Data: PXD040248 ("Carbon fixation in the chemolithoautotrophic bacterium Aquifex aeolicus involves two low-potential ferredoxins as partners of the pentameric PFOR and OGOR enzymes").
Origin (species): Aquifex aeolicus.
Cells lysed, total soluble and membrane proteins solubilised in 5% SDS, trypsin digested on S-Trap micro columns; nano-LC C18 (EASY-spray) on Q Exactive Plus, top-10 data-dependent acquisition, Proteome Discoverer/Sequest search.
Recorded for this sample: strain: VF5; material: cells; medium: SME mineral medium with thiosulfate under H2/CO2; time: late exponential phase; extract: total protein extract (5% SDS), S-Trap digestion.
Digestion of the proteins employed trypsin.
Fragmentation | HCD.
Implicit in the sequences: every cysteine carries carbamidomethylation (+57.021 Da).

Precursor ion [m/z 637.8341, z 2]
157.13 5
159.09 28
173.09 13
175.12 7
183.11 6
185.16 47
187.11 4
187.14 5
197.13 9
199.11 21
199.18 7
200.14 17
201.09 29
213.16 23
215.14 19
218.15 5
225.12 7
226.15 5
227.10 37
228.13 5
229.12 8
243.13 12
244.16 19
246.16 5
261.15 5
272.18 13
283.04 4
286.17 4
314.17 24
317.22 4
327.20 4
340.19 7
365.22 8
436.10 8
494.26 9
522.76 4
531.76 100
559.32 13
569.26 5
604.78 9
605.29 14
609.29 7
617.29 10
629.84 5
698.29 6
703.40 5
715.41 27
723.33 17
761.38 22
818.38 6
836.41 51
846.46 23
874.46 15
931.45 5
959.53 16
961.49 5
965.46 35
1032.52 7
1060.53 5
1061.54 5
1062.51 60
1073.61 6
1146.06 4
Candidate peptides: {"VLPELNDEFAK": "almost certain, 99%"}
Mods: none
Share of listed intensity explained: 43%
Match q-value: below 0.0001
Protein match: Trigger factor (tig, O67358)
Observed mass: 1273.654 Da
Residues whose order the peaks leave open: V1-L2, A10-K11
Matched peaks:
157.13 5 [unknown]
159.09 28 [unknown]
173.09 13 [unknown]
175.12 7 [unknown]
183.11 6 [unknown]
185.16 47 [a2+]
187.11 4 [unknown]
187.14 5 [unknown]
197.13 9 [unknown]
199.11 21 [unknown]
199.18 7 [unknown]
200.14 17 [y2-H2O+]
201.09 29 [unknown]
213.16 23 [b2+]
215.14 19 [unknown]
218.15 5 [y2+]
225.12 7 [unknown]
226.15 5 [unknown]
227.10 37 [unknown]
228.13 5 [unknown]
229.12 8 [unknown]
243.13 12 [unknown]
244.16 19 [unknown]
246.16 5 [unknown]
261.15 5 [unknown]
272.18 13 [unknown]
283.04 4 [unknown]
286.17 4 [unknown]
314.17 24 [unknown]
317.22 4 [unknown]
327.20 4 [unknown]
340.19 7 [internal LPE]
365.22 8 [y3+]
436.10 8 [unknown]
494.26 9 [y4+]
522.76 4 [y9-H2O++]
531.76 100 [y9++]
559.32 13 [unknown]
569.26 5 [internal PELND]
604.78 9 [unknown]
605.29 14 [unknown]
609.29 7 [y5+]
617.29 10 [unknown]
629.84 5 [unknown]
698.29 6 [unknown]
703.40 5 [unknown]
715.41 27 [unknown]
723.33 17 [y6+]
761.38 22 [unknown]
818.38 6 [unknown]
836.41 51 [y7+]
846.46 23 [unknown]
874.46 15 [unknown]
931.45 5 [unknown]
959.53 16 [unknown]
961.49 5 [unknown]
965.46 35 [y8+]
1032.52 7 [unknown]
1060.53 5 [unknown]
1061.54 5 [unknown]
1062.51 60 [y9+]
1073.61 6 [unknown]
1146.06 4 [unknown]